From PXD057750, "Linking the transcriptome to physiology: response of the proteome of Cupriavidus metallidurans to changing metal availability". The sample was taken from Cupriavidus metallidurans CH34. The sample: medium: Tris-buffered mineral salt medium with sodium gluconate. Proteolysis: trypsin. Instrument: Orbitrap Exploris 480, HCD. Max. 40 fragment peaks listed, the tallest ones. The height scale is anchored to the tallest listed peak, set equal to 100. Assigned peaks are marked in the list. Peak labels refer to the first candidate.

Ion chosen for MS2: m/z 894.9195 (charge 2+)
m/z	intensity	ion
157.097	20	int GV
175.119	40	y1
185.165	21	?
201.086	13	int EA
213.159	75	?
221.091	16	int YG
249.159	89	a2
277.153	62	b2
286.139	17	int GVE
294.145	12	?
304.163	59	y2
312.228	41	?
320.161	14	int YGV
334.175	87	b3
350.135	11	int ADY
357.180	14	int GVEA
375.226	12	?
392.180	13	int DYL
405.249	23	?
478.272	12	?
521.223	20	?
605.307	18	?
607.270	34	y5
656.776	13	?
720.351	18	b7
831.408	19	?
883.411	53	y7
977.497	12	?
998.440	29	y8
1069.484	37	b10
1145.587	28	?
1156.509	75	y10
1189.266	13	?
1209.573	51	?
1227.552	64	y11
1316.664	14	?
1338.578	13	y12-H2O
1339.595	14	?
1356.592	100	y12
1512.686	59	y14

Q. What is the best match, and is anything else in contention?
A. IYGVEASADYLSTDER, probability 99%